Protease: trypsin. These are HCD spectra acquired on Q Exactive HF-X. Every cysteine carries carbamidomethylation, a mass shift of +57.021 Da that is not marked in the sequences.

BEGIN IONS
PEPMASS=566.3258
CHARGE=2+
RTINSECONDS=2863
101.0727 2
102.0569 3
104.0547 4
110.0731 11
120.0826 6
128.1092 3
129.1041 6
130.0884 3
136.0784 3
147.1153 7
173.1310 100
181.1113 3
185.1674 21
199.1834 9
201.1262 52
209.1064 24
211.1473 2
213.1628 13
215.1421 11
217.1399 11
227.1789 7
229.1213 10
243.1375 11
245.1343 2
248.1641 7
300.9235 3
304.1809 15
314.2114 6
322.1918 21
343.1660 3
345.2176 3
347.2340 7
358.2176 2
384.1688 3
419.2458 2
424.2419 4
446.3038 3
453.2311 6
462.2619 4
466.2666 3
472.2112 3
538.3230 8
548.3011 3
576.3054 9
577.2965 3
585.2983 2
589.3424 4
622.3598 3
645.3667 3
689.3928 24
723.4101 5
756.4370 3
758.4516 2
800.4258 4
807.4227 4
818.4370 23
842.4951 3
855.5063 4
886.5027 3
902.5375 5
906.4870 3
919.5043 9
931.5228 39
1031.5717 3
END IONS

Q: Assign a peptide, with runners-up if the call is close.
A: SILELNDVTK
Estimated confidence: confident

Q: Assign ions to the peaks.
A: 102.06 -> immonium E, 129.10 -> y1-H2O+, 130.09 -> y1-NH3+, 147.12 -> y1+, 173.13 -> a2+, 199.18 -> internal IL-CO, 201.13 -> b2+, 215.14 -> internal LE-CO, 227.18 -> internal IL, 243.14 -> internal LE, 248.16 -> y2+, 314.21 -> b3+, 343.17 -> internal LND, 347.23 -> y3+, 462.26 -> y4+, 466.27 -> y8++, 472.21 -> internal ELND, 576.31 -> y5+, 689.39 -> y6+, 800.43 -> y7-H2O+, 818.44 -> y7+, 931.52 -> y8+

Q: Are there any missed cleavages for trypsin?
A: There are none.

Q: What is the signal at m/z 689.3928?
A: Identity of m/z 689.3928: y6+ - the last 6 residues (LNDVTK), charge 1+.

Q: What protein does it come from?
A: Putative hemin import ATP-binding protein HrtA (bceA, A0A1D2KUT7, Brochothrix thermosphacta), residues 2 to 11.